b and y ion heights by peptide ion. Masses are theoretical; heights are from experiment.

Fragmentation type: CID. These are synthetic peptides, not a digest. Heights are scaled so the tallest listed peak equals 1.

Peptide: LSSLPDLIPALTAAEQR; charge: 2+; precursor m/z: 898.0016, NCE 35
401.239  0.020 = b4
503.257  0.010 = y4
574.294  0.030 = y5
675.342  0.050 = y6
697.886  0.210 = y13 2+
726.403  0.050 = b7
754.428  0.030 = y14 2+
788.426  0.020 = y7
797.944  0.010 = y15 2+
839.487  0.150 = b8
859.463  0.010 = y8
956.516  1.000 = y9
1069.600  0.150 = y10
1120.661  0.020 = b11
1182.684  0.030 = y11
1297.711  0.010 = y12
1394.764  0.310 = y13

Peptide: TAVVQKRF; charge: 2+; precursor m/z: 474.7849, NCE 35
166.086  0.050 = y1
173.092  0.230 = b2
272.160  0.260 = b3
289.674  0.020 = y4 2+
322.187  0.120 = y2
339.208  0.140 = y5 2+
371.229  0.070 = b4
388.742  1.000 = y6 2+
392.245  0.330 = b7 2+
424.261  0.200 = y7 2+
450.282  0.200 = y3
499.287  0.020 = b5
578.341  0.470 = y4
677.409  0.630 = y5
776.478  0.210 = y6
783.484  0.020 = b7

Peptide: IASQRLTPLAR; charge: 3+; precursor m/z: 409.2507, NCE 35
185.128  0.140 = b2
228.650  0.140 = y4 2+
278.664  0.020 = b5 2+
335.206  0.030 = b6 2+
359.240  0.020 = y3
385.730  0.270 = b7 2+
400.219  0.020 = b4
456.293  0.360 = y4
477.796  0.030 = y8 2+
521.312  1.000 = y9 2+
556.320  0.350 = b5
557.341  0.240 = y5
669.404  0.010 = b6
770.452  0.040 = b7

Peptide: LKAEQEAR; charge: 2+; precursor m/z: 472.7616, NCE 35
175.119  0.160 = y1
242.186  0.170 = b2
246.156  0.150 = y2
313.223  0.030 = b3
352.172  0.010 = y6 2+
375.199  0.040 = y3
385.706  0.050 = b7 2+
416.220  0.300 = y7 2+
442.266  0.090 = b4
503.257  0.120 = y4
570.325  0.040 = b5
632.300  0.150 = y5
699.367  0.110 = b6
703.337  1.000 = y6
770.404  0.180 = b7
831.432  0.020 = y7